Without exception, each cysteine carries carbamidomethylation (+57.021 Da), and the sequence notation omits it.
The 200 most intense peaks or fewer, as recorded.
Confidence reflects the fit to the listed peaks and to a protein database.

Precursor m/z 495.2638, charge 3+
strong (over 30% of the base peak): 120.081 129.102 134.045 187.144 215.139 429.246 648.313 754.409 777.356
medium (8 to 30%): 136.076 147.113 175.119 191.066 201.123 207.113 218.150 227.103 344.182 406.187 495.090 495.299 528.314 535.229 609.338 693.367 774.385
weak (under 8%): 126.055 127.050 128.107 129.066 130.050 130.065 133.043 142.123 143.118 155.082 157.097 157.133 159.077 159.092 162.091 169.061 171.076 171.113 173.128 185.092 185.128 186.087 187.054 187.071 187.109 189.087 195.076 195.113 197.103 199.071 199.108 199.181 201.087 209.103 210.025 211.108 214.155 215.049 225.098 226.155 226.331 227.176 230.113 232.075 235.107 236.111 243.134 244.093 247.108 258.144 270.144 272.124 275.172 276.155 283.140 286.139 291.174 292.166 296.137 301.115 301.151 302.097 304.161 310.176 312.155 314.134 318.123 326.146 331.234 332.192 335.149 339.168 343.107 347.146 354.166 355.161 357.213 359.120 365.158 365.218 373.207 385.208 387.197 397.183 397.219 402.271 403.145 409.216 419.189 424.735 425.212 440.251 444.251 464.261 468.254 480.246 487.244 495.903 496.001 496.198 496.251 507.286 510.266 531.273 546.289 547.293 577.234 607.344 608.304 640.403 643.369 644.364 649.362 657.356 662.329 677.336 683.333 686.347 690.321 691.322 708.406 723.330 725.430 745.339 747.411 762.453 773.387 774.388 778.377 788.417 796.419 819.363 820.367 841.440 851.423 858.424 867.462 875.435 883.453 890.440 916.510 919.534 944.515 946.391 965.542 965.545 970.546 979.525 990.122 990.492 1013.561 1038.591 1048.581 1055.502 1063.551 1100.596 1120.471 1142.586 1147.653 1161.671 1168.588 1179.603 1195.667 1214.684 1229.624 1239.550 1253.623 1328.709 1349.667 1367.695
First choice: VTSHAIVKEVTQGD
Posterior probability: 0.90
Modifications: none
Elemental formula: C63H106N18O23
Precursor mass error: +1.2 ppm
Precursor neutral mass: 1482.770 Da
Residues the ladder does not order: V1-T2, S3-H4, A5-I6, K8-E9, V10-Q12
Assigned peaks:
| m/z | ion |
|---|---|
| 134.05 | y1 |
| 173.13 | a2 |
| 191.07 | y2 |
| 201.12 | b2 |
| 270.14 | b3-H2O |
| 301.12 | y3-H2O |
| 302.10 | y3-NH3 |
| 397.22 | a4 |
| 403.15 | y4-NH3 |
| 425.21 | b4 |
| 609.34 | b6 |
| 708.41 | b7 |
| 858.42 | y8-NH3 |
| 965.54 | b9 |
| 1147.65 | b11-H2O |
| 1179.60 | y11-NH3 |
Another precursor seems to contribute: TLEIEACR, charge 2, m/z 496.25; its peaks: y1 175.12, b2 215.14, y2 335.15, b3 344.18, y3 406.19, y4 535.23, y5 648.31, y6 777.36, y7 890.44

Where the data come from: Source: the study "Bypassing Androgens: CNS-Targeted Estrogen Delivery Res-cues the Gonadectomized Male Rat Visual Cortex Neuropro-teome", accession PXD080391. Organism: Rattus norvegicus. Recorded for this sample: strain: Brown Norway; material: visual cortex. Protein cleavage by trypsin. Spectra from Orbitrap Exploris 480.